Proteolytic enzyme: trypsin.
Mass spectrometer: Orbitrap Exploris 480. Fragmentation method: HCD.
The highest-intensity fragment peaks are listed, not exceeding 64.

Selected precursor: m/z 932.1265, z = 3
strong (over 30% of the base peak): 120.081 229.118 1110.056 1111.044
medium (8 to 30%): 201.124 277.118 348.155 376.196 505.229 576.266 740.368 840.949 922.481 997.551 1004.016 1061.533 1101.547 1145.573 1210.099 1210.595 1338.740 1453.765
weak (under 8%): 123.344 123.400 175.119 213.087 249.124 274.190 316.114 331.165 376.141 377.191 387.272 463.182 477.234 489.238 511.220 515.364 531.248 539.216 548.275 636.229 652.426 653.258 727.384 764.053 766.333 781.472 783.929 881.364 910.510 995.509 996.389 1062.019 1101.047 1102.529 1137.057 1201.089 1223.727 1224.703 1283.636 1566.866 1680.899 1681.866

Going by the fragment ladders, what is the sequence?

The precursor has m/z 932.1265 and charge 3+, which gives a neutral mass of 2793.358 Da.

y series (read from the C-terminus; start 19.018, water plus a proton):
y1 175.119: +156.101 = R
y2 274.190: +99.071 = V
y3 387.272: +113.082 = L/I
y4 515.364: +128.092 = K
y5 652.426: +137.062 = H
y6 781.472: +129.046 = E
y7 910.510: +129.038 = E
y8 997.551: +87.041 = S
y10 1223.727: +226.176 = perhaps L/I + L/I
y11 1338.740: +115.013 = D
y12 1453.765: +115.025 = D
y13 1566.866: +113.101 = L/I
y14 1680.899: +114.033 = N
Difference between MH+ and the last y ion: 1113.47 = a gap that this step does not resolve

The b series is read from the N-terminus and starts from a proton (1.007):
b2 229.118: +228.111 = a gap (could be D + L/I, or E + V, or M + P, in either order)
b4 505.229: +276.111 = a gap (could be E + F, in either order)
b5 576.266: +71.037 = A

Given the precursor mass, the b ion at 576.266 and the y ion at 1680.899 break bonds that are 538.21 apart: a gap that this step does not resolve

These steps get as far as <gap 228.111><gap 276.111>A<gap 538.21>NLDD<gap 226.176>SEEHKLVR, leaving the gaps open. Each L may be isoleucine.

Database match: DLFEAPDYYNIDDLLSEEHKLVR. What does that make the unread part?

DL accounts for the 228.111 gap (calc. 228.111).
FE accounts for the 276.111 gap (calc. 276.111).
PDYY accounts for the 538.21 gap (calc. 538.206).
LL accounts for the 226.176 gap (calc. 226.168).
Total: 2793.350 Da calculated, 2793.358 Da from the precursor.

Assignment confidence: almost certain, 99%
Peak annotations:
175.119	y1
274.190	y2
387.272	y3
515.364	y4
652.426	y5
781.472	y6
910.510	y7
997.551	y8
1223.727	y10
1338.740	y11
1453.765	y12
727.384	y12(2+)
1566.866	y13
783.929	y13(2+)
1680.899	y14
840.949	y14(2+)
922.481	y15(2+)
1004.016	y16(2+)
1061.533	y17(2+)
1110.056	y18(2+)
1145.573	y19(2+)
1210.099	y20(2+)
1283.636	y21(2+)
229.118	b2
505.229	b4
576.266	b5
995.509	y16-NH3(2+)
1101.047	y18-H2O(2+)
1101.547	y18-NH3(2+)
1137.057	y19-NH3(2+)
1201.089	y20-H2O(2+)
201.124	a2
477.234	a4
548.275	a5
213.087	int(PD)
249.124	int(FE-CO)
277.118	int(FE)
348.155	int(FEA)
539.216	int(PDYY)
653.258	int(PDYYN)
120.081	imm(F)
1210.595	y20(2+) isotope